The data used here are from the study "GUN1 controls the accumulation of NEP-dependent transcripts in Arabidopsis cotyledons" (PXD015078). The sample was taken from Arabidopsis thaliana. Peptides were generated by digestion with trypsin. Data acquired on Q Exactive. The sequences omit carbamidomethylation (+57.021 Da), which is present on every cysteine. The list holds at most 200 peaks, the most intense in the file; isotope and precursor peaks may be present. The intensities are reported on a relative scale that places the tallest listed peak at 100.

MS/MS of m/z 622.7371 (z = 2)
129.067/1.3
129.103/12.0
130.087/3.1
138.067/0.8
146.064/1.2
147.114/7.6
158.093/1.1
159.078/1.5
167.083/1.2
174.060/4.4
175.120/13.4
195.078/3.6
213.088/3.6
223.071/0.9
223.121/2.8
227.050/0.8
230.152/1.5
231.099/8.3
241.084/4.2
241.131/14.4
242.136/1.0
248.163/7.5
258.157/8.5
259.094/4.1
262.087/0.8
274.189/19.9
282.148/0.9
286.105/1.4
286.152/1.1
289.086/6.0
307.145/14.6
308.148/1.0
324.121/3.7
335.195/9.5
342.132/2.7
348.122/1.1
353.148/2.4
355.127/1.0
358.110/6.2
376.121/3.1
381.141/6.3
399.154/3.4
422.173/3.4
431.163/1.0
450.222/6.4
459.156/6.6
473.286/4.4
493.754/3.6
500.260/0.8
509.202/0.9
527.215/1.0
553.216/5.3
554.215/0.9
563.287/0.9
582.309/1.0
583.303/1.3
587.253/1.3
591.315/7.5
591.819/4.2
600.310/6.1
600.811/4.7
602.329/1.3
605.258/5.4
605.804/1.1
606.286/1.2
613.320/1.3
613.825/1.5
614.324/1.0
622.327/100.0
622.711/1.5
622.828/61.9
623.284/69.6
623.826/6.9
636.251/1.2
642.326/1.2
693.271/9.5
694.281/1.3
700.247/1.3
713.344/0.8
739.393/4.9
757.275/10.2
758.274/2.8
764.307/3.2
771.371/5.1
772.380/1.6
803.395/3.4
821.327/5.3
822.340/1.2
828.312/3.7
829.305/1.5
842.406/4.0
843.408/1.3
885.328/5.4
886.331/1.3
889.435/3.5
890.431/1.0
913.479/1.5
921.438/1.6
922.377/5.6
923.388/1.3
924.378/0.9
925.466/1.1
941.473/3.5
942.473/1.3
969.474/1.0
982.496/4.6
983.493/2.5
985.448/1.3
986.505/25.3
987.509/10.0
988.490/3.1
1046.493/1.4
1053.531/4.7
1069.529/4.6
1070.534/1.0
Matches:
  EETGAGM[Oxidation]MDCK | 95%
Chemical formula: C46H77N13O21S3
Monoisotopic mass: 1243.4519 Da
Share of listed intensity explained: 18%
Measured neutral mass: 1243.460 Da
Order not fixed by the main ion series: none
Fragment matches: y2+ (307.145); y1-H2O+ (129.103); y6+ (757.275); y6-CH4SO+ (693.271); a2+ (231.099); y1+ (147.114); y9-CH4SO+ (922.377); y8+ (885.328); y4+ (553.216); b2-H2O+ (241.084); b2+ (259.094); y7+ (828.312); b4-H2O+ (399.154); y3+ (422.173); y7-CH4SO+ (764.307); y1-NH3+ (130.087); y6+ 13C (758.274); b3-H2O+ (342.132); y9-CH4SO+ 13C (923.388); y8+ 13C (886.331); y5+ (700.247); y5-CH4SO+ (636.251); b6-H2O+ (527.215); y2+ 13C (308.148); y4+ 13C (554.215)